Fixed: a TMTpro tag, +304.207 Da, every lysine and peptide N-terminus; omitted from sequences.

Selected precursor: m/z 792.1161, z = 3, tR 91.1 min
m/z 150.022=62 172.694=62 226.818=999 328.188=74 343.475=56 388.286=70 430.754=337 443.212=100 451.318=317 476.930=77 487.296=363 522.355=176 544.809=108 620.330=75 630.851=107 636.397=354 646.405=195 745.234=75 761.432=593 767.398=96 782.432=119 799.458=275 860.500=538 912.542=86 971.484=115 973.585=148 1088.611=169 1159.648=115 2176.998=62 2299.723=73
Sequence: T[+27.9949]IVDVLDATTTLYNAK (85%); or anything else (15%)
Precursor error: -1.0 ppm; Intensity explained: 54%; Measured neutral mass: 2373.326 Da; Order not fixed by the main ion series: T1-V3
Peaks accounted for: 761.432 is b(4) | 860.500 is b(5) | 636.397 is y(3) | 451.318 is y(1) | 799.458 is y(4) | 646.405 is b(3) | 522.355 is y(2) | 1088.611 is b(7) | 973.585 is b(6) | 782.432 is y(4)-NH3 | 1159.648 is b(8) | 443.212 is internal-DVLD | 912.542 is y(5) | 328.188 is internal-IVD

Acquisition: The proteins underwent trypsin digestion. What were the spectra measured on? Orbitrap Fusion Lumos.